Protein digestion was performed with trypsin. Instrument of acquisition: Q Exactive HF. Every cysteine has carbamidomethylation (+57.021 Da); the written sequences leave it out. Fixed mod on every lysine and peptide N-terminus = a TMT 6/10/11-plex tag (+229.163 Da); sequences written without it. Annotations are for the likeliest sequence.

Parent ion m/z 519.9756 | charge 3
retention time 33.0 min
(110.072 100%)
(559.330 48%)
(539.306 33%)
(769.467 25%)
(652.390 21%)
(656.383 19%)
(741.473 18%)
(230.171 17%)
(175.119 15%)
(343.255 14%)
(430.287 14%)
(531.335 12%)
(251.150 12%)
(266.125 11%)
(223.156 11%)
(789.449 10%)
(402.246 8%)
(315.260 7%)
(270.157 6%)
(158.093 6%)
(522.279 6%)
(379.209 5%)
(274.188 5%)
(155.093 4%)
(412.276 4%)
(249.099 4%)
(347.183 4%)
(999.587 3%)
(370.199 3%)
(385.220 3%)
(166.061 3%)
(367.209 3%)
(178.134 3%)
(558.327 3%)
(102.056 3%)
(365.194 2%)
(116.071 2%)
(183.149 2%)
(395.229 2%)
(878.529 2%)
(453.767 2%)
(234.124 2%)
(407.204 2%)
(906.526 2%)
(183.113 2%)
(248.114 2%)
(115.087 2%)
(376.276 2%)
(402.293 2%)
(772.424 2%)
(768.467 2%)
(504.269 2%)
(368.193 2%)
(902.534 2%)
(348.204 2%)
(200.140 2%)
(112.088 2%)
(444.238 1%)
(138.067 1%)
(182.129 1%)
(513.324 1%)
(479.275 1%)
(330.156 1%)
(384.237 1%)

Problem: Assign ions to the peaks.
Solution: y1+ +R = 175.119, y2+ +V = 274.188, y3+ +Q = 402.246, y4+ +H = 539.306, y4++ = 270.157, y5+ +I = 652.390, y6+ +H = 789.449, y6++ = 395.229, y7+ +L = 902.534, y8+ +P = 999.587, b1+ +I = 343.255, b2+ +S = 430.287, b3+ +E = 559.330, b4+ +P = 656.383, b5+ +L = 769.467, b6+ +H = 906.526, b6++ = 453.767, y1-NH3+ = 158.093, y3-H2O+ = 384.237, y3-NH3+ = 385.220, y4-NH3+ = 522.279, y6-NH3+ = 772.424, b2-H2O+ = 412.276, a1+ = 315.260, a2+ = 402.293, a3+ = 531.335, a5+ = 741.473, a6+ = 878.529, internal-LH-CO = 223.156, internal-LH = 251.150, internal-HQ = 266.125, internal-PLH = 348.204, internal-HQV = 365.194, internal-IHQ = 379.209, immonium E = 102.056, immonium H = 110.072, immonium R-NH3 = 112.088, tag ion = 230.171

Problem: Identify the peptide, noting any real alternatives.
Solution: ISEPLHIHQVR, probability 99%

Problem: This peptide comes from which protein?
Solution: Acyl-coenzyme A thioesterase 9, mitochondrial (Acot9, Q9R0X4), residues 30 to 40.